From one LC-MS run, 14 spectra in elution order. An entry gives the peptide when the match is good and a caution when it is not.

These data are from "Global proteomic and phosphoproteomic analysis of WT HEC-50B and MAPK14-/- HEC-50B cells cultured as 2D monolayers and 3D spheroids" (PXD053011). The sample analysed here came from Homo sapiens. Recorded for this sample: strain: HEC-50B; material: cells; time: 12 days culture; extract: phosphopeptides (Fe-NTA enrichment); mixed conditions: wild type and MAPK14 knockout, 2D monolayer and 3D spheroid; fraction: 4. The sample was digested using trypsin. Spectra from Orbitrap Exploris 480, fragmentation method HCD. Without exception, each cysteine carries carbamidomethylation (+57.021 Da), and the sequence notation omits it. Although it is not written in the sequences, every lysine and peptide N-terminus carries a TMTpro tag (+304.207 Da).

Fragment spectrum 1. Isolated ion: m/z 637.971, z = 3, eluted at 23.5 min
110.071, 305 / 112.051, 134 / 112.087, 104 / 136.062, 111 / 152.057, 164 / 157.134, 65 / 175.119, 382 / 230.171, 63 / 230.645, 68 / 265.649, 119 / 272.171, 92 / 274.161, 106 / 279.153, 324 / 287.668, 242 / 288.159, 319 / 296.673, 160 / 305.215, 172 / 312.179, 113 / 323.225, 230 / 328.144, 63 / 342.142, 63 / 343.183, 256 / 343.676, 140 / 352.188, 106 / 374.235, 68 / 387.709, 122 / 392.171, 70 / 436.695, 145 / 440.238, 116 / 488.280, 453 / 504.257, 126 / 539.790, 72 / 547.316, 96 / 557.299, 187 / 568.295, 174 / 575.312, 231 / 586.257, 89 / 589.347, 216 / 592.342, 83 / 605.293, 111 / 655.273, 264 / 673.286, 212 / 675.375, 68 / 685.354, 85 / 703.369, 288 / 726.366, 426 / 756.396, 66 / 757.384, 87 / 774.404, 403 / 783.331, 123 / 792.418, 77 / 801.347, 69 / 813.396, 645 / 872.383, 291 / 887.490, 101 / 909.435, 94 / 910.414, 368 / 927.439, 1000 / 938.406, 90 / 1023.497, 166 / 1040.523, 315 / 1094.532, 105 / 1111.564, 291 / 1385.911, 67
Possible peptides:
#1 S(+79.97)NSQALNSSAQQHR - 99%
Intensity explained: 61%
Order not shown by the fragments: S1-N2, S9-A10
Annotation: 110.071 (imm(H)), 112.087 (imm(R-NH3)), 175.119 (y1), 305.215 (cleaved tag), 312.179 (y2), 440.238 (y3), 488.280 (b2-H3PO4), 568.295 (y4), 575.312 (b3-H3PO4), 586.257 (b2), 655.273 (b3-H2O), 673.286 (b3), 703.369 (b4-H3PO4), 726.366 (y6), 774.404 (b5-H3PO4), 783.331 (b4-H2O), 801.347 (b4), 813.396 (y7), 872.383 (b5), 887.490 (b6-H3PO4), 909.435 (y8-H2O), 910.414 (y8-NH3), 927.439 (y8), 1023.497 (y9-NH3), 1040.523 (y9), 1094.532 (y10-NH3), 1111.564 (y10)

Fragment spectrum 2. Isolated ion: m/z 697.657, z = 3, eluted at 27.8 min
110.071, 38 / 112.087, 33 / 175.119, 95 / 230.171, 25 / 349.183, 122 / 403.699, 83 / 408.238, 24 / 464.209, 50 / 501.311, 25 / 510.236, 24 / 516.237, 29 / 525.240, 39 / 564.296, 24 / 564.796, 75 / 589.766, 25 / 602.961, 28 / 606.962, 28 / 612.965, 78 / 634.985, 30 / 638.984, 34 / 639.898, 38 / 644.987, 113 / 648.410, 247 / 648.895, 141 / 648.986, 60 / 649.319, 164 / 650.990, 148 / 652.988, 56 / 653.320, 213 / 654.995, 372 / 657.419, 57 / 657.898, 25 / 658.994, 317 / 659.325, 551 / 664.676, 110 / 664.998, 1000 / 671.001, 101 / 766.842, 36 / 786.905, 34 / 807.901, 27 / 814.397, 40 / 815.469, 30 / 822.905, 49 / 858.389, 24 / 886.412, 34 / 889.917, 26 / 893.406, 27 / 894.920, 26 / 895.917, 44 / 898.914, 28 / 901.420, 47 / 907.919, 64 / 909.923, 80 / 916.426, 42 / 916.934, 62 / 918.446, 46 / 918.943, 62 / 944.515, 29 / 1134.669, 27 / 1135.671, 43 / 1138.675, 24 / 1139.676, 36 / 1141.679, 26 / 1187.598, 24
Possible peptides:
#1 RGPAEES(+79.97)SSWRDSSR - 40%
#2 RGPAEESSS(+79.97)WRDSSR - 35%
#3 RGPAEESS(+79.97)SWRDSSR - 25%
These differ only in where the modification sits.
Annotation for the first candidate: 112.087 (imm(R-NH3)), 175.119 (y1), 349.183 (y3), 403.699 (y6++), 408.238 (b5++), 464.209 (y4), 501.311 (b2-NH3), 525.240 (y9-H3PO4++), 589.766 (y10-H3PO4++), 664.998 (precursor-H3PO4+++), 766.842 (y14-H3PO4++), 815.469 (b5), 822.905 (b12-H3PO4++), 944.515 (b6), 1187.598 (b9-H3PO4)

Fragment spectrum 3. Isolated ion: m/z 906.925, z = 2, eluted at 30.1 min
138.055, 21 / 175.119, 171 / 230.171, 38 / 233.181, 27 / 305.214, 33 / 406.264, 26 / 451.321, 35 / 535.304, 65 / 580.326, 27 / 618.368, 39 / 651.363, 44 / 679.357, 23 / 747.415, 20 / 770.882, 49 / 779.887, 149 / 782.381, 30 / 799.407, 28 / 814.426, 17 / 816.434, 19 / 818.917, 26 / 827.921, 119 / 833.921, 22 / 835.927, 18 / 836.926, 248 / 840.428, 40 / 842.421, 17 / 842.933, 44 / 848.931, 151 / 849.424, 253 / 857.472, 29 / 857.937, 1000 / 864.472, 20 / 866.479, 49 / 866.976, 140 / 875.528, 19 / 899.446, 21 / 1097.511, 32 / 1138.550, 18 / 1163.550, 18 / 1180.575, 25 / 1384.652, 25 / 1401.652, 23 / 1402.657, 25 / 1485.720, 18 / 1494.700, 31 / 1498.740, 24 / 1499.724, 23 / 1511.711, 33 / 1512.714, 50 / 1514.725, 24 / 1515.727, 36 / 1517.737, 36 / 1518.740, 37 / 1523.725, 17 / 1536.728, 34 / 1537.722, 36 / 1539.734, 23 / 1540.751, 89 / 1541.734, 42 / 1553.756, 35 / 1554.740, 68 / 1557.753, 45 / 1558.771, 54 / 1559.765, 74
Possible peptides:
#1 TESGYGS(+79.97)ESSLRR - 95%
Intensity explained: 42%
Order not shown by the fragments: S3-G4, S9-R12
Annotation: 175.119 (y1), 305.214 (cleaved tag), 406.264 (b1), 535.304 (b2), 618.368 (y5), 651.363 (a4), 679.357 (b4), 747.415 (y6), 770.882 (b12-H3PO4++), 814.426 (a5), 816.434 (y7-H3PO4), 842.421 (b5), 857.937 (precursor-H3PO4++), 899.446 (b6), 1097.511 (b8-H3PO4), 1180.575 (y11-H3PO4), 1384.652 (b11-H3PO4), 1540.751 (b12-H3PO4)

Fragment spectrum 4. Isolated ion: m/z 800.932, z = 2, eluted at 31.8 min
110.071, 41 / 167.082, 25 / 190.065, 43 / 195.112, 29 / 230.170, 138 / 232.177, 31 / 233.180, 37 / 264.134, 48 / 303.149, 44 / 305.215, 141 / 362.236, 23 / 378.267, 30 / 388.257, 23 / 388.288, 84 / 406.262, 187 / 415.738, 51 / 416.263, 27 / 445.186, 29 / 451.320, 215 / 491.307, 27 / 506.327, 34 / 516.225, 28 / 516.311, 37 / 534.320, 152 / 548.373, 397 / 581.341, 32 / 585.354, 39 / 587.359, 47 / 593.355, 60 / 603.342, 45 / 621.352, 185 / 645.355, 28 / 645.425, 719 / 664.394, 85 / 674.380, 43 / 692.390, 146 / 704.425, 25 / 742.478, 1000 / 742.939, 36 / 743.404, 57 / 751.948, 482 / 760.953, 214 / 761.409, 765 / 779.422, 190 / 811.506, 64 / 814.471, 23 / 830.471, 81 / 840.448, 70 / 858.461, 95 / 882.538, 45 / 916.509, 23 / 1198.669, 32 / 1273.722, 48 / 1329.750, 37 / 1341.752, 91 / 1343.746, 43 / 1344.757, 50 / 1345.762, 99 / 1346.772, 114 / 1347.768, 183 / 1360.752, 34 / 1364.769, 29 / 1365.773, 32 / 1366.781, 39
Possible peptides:
#1 TQSAS(+79.97)PPPK - 99%
Intensity explained: 67%
Order not shown by the fragments: none
Annotation: 195.112 (int(PP)), 305.215 (cleaved tag), 378.267 (a1), 406.262 (b1), 451.320 (y1), 506.327 (a2), 516.311 (b2-H2O), 534.320 (b2), 548.373 (y2), 593.355 (a3), 603.342 (b3-H2O), 621.352 (b3), 645.425 (y3), 664.394 (a4), 674.380 (b4-H2O), 692.390 (b4), 742.478 (y4), 751.948 (precursor-H3PO4++), 761.409 (b5-H3PO4), 811.506 (y5-H3PO4), 858.461 (b6-H3PO4), 882.538 (y6-H3PO4)

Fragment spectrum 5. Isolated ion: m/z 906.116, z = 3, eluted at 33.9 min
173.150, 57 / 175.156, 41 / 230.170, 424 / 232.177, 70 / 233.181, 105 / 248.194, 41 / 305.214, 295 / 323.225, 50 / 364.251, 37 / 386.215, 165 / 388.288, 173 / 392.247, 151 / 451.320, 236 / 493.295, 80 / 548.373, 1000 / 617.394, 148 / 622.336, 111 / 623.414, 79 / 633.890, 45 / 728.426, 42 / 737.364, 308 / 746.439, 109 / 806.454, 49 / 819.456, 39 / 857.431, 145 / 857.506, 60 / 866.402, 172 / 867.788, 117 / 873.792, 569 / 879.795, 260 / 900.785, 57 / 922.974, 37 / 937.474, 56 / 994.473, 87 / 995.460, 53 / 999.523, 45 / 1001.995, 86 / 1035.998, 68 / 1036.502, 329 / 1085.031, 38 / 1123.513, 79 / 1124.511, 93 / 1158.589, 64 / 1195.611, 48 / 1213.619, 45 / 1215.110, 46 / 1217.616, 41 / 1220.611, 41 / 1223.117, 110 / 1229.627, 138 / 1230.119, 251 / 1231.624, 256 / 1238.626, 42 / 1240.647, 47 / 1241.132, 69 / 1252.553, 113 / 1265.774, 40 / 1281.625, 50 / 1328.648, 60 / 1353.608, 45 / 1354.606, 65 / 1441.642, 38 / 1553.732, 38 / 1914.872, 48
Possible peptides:
#1 STEDEQEETSKES(+79.97)PK - 98%
Intensity explained: 41%
Order not shown by the fragments: S10-S13
Annotation: 305.214 (cleaved tag), 364.251 (a1), 392.247 (b1), 451.320 (y1), 493.295 (b2), 548.373 (y2), 617.394 (y3-H3PO4), 622.336 (b3), 737.364 (b4), 746.439 (y4-H3PO4), 866.402 (b5), 994.473 (b6), 1035.998 (b13-H3PO4++), 1123.513 (b7), 1124.511 (b14-H2O++), 1252.553 (b8), 1265.774 (y6-H3PO4), 1353.608 (b9), 1354.606 (b9 iso1)

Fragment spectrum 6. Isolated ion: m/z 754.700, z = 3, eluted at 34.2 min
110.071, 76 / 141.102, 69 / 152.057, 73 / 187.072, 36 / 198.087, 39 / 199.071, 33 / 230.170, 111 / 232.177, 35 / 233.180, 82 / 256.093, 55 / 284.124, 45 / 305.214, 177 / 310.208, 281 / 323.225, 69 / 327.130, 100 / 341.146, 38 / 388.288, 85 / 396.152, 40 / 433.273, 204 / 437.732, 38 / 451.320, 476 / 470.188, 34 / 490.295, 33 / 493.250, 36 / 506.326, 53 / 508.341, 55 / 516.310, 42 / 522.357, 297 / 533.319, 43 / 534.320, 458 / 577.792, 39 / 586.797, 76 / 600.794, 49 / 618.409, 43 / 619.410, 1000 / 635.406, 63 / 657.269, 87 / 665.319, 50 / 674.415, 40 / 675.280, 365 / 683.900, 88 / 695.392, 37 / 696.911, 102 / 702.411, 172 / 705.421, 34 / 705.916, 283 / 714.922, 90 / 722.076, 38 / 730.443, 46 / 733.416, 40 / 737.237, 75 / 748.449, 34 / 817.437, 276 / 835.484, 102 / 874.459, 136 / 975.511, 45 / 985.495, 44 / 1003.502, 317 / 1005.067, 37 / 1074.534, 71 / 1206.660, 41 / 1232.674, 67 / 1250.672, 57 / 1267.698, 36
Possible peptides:
#1 QTPADGEAS(+79.97)GESEPAK - 99%
Intensity explained: 61%
Order not shown by the fragments: P3-A4, S9-E11
Annotation: 187.072 (int(AD)), 284.124 (int(PAD)), 305.214 (cleaved tag), 310.208 (y3++), 341.146 (int(PADG)), 433.273 (b1), 451.320 (y1), 470.188 (int(PADGE)), 506.326 (a2), 516.310 (b2-H2O), 522.357 (y2), 534.320 (b2), 619.410 (y3), 674.415 (a4), 702.411 (b4), 730.443 (y4-H2O), 748.449 (y4), 817.437 (b5), 835.484 (y5), 874.459 (b6), 975.511 (a7), 985.495 (b7-H2O), 1003.502 (b7), 1074.534 (b8)

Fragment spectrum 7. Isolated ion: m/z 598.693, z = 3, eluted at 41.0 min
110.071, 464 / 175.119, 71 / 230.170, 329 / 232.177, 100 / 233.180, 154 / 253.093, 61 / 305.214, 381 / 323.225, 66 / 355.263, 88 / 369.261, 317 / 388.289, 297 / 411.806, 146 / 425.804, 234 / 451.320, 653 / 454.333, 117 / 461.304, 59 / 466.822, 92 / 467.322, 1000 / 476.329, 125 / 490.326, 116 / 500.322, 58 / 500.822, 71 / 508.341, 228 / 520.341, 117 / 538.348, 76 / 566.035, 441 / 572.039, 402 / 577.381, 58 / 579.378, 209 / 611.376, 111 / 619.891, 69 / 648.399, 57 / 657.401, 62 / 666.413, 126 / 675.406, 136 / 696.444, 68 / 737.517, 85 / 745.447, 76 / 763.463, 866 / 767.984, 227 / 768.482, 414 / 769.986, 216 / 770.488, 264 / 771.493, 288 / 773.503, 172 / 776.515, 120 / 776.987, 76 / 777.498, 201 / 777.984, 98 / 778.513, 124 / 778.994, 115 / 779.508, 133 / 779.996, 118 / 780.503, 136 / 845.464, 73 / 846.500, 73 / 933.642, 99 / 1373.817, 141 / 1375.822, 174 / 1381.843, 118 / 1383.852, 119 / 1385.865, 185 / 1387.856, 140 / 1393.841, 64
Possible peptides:
#1 KLT(+79.97)PSAGK - 99%
Intensity explained: 40%
Order not shown by the fragments: none
Annotation: 305.214 (cleaved tag), 369.261 (b1++), 425.804 (b2++), 451.320 (y1), 467.322 (b3-H3PO4++), 508.341 (y2), 566.035 (precursor-H3PO4+++), 579.378 (y3), 648.399 (y4-H2O), 666.413 (y4), 737.517 (b1), 745.447 (y5-H2O), 763.463 (y5), 846.500 (y6-H3PO4), 933.642 (b3-H3PO4)

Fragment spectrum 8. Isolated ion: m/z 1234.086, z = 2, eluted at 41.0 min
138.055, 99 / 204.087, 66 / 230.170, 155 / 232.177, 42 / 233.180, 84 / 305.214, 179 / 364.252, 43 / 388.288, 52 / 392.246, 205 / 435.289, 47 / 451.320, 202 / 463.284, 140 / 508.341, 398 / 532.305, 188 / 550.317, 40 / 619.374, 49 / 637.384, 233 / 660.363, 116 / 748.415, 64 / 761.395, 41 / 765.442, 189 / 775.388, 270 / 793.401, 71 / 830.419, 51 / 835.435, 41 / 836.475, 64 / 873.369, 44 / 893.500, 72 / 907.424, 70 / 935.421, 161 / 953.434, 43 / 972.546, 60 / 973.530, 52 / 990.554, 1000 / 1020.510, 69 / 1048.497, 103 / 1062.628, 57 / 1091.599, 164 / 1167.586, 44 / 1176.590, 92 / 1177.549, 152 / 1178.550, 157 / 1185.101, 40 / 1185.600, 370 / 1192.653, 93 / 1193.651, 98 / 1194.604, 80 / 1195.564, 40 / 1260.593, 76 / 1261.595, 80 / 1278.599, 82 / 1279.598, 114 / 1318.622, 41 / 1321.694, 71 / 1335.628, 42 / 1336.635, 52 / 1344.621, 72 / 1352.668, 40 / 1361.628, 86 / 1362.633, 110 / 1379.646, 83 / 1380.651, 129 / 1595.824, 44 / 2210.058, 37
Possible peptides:
#1 SAS(+79.97)QDCIETTPGAQEGK - 99%
Intensity explained: 69%
Order not shown by the fragments: S3-D5, C6-I7
Annotation: 305.214 (cleaved tag), 364.252 (a1), 392.246 (b1), 435.289 (a2), 451.320 (y1), 463.284 (b2), 508.341 (y2), 532.305 (b3-H3PO4), 619.374 (y3-H2O), 637.384 (y3), 660.363 (b4-H3PO4), 748.415 (y4-NH3), 765.442 (y4), 775.388 (b5-H3PO4), 836.475 (y5), 873.369 (b5), 893.500 (y6), 935.421 (b6-H3PO4), 972.546 (y7-H2O), 973.530 (y7-NH3), 990.554 (y7), 1048.497 (b7-H3PO4), 1091.599 (y8), 1177.549 (b8-H3PO4), 1178.550 (b8-H3PO4 iso1), 1185.101 (precursor-H3PO4++), 1192.653 (y9), 1193.651 (y9 iso1), 1278.599 (b9-H3PO4), 1279.598 (b9-H3PO4 iso1), 1321.694 (y10), 1379.646 (b10-H3PO4), 1380.651 (b10-H3PO4 iso1)

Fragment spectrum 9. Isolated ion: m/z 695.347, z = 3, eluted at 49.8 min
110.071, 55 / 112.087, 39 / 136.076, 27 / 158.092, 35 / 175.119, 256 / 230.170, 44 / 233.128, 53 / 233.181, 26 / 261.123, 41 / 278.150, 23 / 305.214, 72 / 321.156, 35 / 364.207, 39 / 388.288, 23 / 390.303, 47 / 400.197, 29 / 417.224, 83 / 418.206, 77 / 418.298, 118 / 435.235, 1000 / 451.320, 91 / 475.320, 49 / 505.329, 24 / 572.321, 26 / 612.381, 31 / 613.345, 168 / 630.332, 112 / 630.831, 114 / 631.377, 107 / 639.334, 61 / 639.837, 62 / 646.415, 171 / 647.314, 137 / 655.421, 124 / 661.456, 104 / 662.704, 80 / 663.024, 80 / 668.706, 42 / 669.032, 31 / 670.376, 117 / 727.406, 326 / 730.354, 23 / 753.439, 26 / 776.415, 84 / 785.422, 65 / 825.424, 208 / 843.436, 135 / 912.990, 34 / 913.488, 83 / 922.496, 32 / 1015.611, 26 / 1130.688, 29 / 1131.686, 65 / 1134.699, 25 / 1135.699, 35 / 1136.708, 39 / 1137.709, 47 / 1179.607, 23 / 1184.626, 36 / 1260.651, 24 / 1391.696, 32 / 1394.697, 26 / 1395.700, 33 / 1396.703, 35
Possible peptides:
#1 LGHDPYRLT(+79.97)PDPYR - 99%
Intensity explained: 59%
Order not shown by the fragments: P5-R7, L8-T9, P10-D11, P12-Y13
Annotation: 110.071 (imm(H)), 112.087 (imm(R-NH3)), 136.076 (imm(Y)), 158.092 (y1-NH3), 175.119 (y1), 233.128 (int(PY-CO)), 261.123 (int(PY)), 305.214 (cleaved tag), 321.156 (y2-NH3), 364.207 (b4++), 390.303 (a1), 417.224 (y3-H2O), 418.206 (y3-NH3), 418.298 (b1), 435.235 (y3), 475.320 (b2), 572.321 (b7++), 612.381 (b3), 630.332 (y10-H3PO4++), 630.831 (y10-H3PO4++ iso1), 647.314 (y5), 670.376 (b9-H3PO4++), 727.406 (b4), 730.354 (y6-H3PO4), 776.415 (b11-H3PO4++), 843.436 (y7-H3PO4)

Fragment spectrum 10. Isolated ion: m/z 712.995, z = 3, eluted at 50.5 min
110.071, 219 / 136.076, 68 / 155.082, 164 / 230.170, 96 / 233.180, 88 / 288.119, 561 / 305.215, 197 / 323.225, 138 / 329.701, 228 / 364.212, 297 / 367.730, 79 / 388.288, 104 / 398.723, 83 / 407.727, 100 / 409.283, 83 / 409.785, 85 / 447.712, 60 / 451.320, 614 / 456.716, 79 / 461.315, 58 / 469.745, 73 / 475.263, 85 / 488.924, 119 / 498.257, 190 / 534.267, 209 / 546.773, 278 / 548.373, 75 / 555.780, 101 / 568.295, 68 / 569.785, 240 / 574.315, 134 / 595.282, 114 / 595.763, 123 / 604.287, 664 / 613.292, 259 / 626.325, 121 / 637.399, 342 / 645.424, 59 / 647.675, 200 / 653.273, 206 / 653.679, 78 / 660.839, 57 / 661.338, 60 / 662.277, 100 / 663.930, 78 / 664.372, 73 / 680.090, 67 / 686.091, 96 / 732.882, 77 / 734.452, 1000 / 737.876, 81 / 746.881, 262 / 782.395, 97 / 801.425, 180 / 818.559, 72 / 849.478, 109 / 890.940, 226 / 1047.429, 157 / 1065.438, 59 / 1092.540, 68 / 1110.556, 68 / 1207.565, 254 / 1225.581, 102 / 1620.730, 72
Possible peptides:
#1 RQS(+79.97)S(+79.97)SYDDPWK - 45%
#2 RQS(+79.97)SS(+79.97)YDDPWK - 45%
These differ only in where the modification sits.
Annotation for the first candidate: 136.076 (imm(Y)), 305.215 (cleaved tag), 329.701 (b3-H3PO4++), 367.730 (y3++), 451.320 (y1), 456.716 (b5-H3PO4++), 461.315 (b1), 555.780 (y6-NH3++), 595.763 (b7-H3PO4++), 637.399 (y2), 653.273 (b8-H3PO4++), 734.452 (y3), 849.478 (y4)

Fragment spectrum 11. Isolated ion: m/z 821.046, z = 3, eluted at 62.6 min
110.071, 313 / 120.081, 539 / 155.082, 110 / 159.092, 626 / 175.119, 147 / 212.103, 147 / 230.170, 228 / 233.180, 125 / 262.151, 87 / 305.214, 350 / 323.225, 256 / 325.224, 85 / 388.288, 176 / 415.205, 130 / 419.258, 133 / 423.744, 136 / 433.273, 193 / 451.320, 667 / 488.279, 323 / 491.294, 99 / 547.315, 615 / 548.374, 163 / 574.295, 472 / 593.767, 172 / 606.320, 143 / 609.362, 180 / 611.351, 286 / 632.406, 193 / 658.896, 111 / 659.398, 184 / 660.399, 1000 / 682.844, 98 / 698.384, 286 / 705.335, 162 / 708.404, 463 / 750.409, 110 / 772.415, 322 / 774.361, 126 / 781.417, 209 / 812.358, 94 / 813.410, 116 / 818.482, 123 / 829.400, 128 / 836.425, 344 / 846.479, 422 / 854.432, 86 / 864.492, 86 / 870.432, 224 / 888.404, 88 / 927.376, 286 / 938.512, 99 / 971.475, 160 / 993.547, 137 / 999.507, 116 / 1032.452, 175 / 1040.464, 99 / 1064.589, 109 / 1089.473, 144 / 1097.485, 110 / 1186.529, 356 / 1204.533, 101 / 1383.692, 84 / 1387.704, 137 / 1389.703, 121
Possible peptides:
#1 NS(+79.97)PEDLGLS(+79.97)LTGDSCK - 98%
Intensity explained: 24%
Order not shown by the fragments: S2-E4, L8-L10
Annotation: 305.214 (cleaved tag), 419.258 (b1), 451.320 (y1), 488.279 (b2-H3PO4), 611.351 (y2), 698.384 (y3), 812.358 (b4), 813.410 (y4), 829.400 (b5-H3PO4), 870.432 (y5), 927.376 (b5), 971.475 (y6), 999.507 (b7-H3PO4), 1040.464 (b6), 1097.485 (b7)

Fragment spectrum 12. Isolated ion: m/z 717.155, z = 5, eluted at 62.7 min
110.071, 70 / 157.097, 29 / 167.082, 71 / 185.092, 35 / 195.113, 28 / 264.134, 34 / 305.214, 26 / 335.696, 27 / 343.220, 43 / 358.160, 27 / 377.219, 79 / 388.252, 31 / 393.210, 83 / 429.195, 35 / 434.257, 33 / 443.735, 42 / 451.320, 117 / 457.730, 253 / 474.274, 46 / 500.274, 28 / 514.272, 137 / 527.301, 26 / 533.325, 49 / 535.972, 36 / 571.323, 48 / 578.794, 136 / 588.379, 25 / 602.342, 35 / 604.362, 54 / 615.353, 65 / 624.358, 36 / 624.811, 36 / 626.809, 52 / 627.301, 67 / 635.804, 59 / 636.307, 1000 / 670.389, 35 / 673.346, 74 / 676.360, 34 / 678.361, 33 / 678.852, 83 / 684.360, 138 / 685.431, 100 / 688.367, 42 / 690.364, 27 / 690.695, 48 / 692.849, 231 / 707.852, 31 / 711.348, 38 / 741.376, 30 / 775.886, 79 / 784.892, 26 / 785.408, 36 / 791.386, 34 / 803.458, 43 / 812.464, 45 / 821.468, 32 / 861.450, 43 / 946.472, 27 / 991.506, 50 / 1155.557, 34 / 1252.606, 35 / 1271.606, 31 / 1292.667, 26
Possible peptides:
#1 EVHDELEDLPSPPPPLS(+79.97)PPPTTS(+79.97)PHK - 60%
#2 EVHDELEDLPSPPPPLS(+79.97)PPPT(+79.97)TSPHK - 15%
#3 EVHDELEDLPSPPPPLS(+79.97)PPPTT(+79.97)SPHK - 10%
#4 EVHDELEDLPS(+79.97)PPPPLSPPPTTS(+79.97)PHK - 5%
These differ only in where the modification sits.
Annotation for the first candidate: 110.071 (imm(H)), 157.097 (int(PS-CO)), 167.082 (int(PS-H2O)), 185.092 (int(PS)), 195.113 (int(PP)), 305.214 (cleaved tag), 335.696 (b3++), 343.220 (y3++), 358.160 (int(DEL)), 393.210 (b4++), 434.257 (b1), 451.320 (y1), 457.730 (b5++), 514.272 (b6++), 527.301 (y7-H3PO4++), 533.325 (b2), 578.794 (b7++), 588.379 (y2), 624.358 (y9-H3PO4++), 627.301 (b8-H2O++), 636.307 (b8++), 670.389 (b3), 673.346 (y9++), 685.431 (y3), 692.849 (b9++), 707.852 (y10-H3PO4++), 741.376 (b10++), 775.886 (b11-H2O++), 784.892 (b11++), 785.408 (b4), 861.450 (y13-H3PO4++), 1271.606 (b8)

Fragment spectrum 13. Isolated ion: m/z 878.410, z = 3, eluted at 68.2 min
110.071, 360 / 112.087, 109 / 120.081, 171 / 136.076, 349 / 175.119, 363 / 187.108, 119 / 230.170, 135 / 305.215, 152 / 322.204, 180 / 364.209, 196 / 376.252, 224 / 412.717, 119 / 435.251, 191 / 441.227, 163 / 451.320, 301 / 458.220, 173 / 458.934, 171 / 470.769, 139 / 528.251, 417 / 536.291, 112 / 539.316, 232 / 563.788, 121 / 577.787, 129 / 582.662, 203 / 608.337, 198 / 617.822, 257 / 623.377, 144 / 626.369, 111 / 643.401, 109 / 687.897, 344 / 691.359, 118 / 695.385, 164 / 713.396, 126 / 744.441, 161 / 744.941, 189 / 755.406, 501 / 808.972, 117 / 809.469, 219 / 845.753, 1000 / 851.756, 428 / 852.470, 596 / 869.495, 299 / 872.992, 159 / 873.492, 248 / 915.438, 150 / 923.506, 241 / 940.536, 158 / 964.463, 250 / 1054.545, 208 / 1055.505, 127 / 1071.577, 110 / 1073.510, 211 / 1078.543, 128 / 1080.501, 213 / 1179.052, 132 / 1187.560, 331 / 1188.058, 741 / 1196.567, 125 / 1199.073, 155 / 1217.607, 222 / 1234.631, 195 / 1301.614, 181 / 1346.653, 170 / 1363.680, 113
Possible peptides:
#1 AYS(+79.97)FCGTVEYMAPEVVNRR - 99%
Intensity explained: 54%
Order not shown by the fragments: F4-V8, P13-E14, V15-R18
Annotation: 112.087 (imm(R-NH3)), 120.081 (imm(F)), 136.076 (imm(Y)), 175.119 (y1), 305.215 (cleaved tag), 322.204 (y5++), 376.252 (b1), 435.251 (y7++), 470.769 (y8++), 536.291 (y9++), 539.316 (b2), 608.337 (b3-H3PO4), 617.822 (y10++), 626.369 (y5-NH3), 643.401 (y5), 695.385 (int(PEVVNR)), 755.406 (b4-H3PO4), 845.753 (precursor-H3PO4+++), 852.470 (y7-NH3), 869.495 (y7), 915.438 (b5-H3PO4), 923.506 (y8-NH3), 940.536 (y8), 964.463 (y16++), 1054.545 (y9-NH3), 1071.577 (y9), 1073.510 (b7-H3PO4), 1080.501 (y18-H3PO4++), 1217.607 (y10-NH3), 1234.631 (y10), 1301.614 (b9-H3PO4), 1346.653 (y11-NH3), 1363.680 (y11)

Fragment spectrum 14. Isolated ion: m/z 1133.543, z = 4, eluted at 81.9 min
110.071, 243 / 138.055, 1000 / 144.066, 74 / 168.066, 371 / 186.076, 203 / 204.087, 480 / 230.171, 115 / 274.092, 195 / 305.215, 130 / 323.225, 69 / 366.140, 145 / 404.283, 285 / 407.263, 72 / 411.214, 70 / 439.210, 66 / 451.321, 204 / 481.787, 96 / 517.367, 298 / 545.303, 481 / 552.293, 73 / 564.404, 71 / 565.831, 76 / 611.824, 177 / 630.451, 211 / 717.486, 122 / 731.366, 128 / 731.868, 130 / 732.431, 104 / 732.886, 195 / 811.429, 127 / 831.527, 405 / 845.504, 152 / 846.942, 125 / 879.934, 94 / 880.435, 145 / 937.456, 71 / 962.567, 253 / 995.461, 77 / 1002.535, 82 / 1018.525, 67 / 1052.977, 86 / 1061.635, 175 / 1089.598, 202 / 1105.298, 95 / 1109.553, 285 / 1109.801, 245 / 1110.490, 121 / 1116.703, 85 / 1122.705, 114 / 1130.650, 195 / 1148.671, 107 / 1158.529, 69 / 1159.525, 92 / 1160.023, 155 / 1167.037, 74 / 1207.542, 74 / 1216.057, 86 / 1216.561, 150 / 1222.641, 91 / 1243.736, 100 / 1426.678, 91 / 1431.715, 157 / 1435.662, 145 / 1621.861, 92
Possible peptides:
#1 VILSNMVSISSEPFGHLVDDDDIS(+79.97)DQEDHRSEEK - 90%
Intensity explained: 43%
Order not shown by the fragments: I9-D25, Q26-D28, H29-E33
Annotation: 110.071 (imm(H)), 305.215 (cleaved tag), 404.283 (b1), 439.210 (int(PFGH)), 451.321 (y1), 517.367 (b2), 545.303 (y6++), 552.293 (int(PFGHL)), 630.451 (b3), 717.486 (b4), 731.366 (y9++), 731.868 (y9++ iso1), 831.527 (b5), 879.934 (y12-H3PO4++), 880.435 (y12-H3PO4++ iso1), 962.567 (b6), 1061.635 (b7), 1089.598 (y6), 1130.650 (b8-H2O), 1148.671 (b8), 1159.525 (y17-H3PO4++), 1160.023 (y17-H3PO4++ iso1), 1216.057 (y18-H3PO4++), 1216.561 (y18-H3PO4++ iso1), 1243.736 (b9-H2O)